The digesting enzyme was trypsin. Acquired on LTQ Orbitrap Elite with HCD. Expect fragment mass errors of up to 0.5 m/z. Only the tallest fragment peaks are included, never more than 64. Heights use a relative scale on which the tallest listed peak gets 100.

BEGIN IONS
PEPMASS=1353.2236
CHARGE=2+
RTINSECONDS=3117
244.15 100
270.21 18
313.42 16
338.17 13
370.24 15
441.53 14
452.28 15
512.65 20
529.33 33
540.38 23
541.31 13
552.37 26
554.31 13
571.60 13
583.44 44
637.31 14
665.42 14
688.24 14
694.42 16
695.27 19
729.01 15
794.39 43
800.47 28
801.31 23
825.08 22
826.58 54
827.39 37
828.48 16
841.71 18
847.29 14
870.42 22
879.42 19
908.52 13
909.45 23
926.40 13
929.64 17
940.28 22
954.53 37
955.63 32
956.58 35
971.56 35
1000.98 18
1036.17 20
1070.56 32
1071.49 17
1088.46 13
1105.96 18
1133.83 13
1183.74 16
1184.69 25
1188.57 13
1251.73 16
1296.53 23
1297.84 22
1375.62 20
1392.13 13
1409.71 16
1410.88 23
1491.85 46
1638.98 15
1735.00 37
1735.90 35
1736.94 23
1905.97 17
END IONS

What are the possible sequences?
VGLAQALM[Oxidation]GNPEVLILDEPTVGLDPK
ID confidence: secure
Alternative assignments: none in contention

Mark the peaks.
* 244.15 = y2
* 270.21 = b3
* 452.28 = b5-NH3
* 529.33 = y5
* 540.38 = b6
* 800.47 = b8
* 826.58 = y8
* 827.39 = y8 isotope
* 954.53 = b10-NH3
* 971.56 = b10
* 1070.56 = y10
* 1071.49 = y10 isotope
* 1183.74 = y11
* 1409.71 = b14 or y13
* 1491.85 = y14-NH3
* 1735.00 = y16
* 1735.90 = y16 isotope
* 1905.97 = y18